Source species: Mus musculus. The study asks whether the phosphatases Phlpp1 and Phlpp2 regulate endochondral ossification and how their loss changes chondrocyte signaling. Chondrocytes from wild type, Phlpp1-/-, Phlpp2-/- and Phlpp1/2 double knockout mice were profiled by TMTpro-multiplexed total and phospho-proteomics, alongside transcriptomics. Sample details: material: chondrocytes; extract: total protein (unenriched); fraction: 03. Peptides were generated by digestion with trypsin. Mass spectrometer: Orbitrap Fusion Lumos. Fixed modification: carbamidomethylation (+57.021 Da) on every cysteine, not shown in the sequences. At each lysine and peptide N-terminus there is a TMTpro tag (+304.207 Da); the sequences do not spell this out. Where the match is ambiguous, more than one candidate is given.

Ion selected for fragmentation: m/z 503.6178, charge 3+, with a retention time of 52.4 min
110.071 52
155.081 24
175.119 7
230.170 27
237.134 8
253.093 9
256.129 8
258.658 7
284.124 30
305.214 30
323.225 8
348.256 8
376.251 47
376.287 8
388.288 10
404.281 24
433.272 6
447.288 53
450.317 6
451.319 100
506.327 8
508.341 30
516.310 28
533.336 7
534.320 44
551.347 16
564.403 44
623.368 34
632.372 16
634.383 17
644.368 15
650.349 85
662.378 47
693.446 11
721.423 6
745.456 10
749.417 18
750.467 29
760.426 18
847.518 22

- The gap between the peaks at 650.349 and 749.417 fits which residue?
  Observed difference: 99.068. Matching residue: valine (V). Residue mass: 99.068.

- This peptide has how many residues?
  Residues: 8.

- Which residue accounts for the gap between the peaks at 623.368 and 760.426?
  The residue matching the gap of 137.058 is histidine (H), residue mass 137.059.

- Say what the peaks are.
  - immonium H, 110.07
- cleaved tag, 305.21
- a1, 376.29
- b1, 404.28
- y1, 451.32
- y2, 508.34
- y3, 623.37
- b3, 650.35
- a4, 721.42
- b4, 749.42
- y4, 760.43

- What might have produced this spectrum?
  VMDVHDGK
ID confidence: 0.99

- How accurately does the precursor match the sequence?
  We calculate m/z 503.6177, so the error is +0.1 ppm.

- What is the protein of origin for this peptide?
  Keratin, type I cytoskeletal 14 (Krt14, Q61781), residues 464 to 471; it is shared, with other genes numbering 1.

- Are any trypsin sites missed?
  There are none.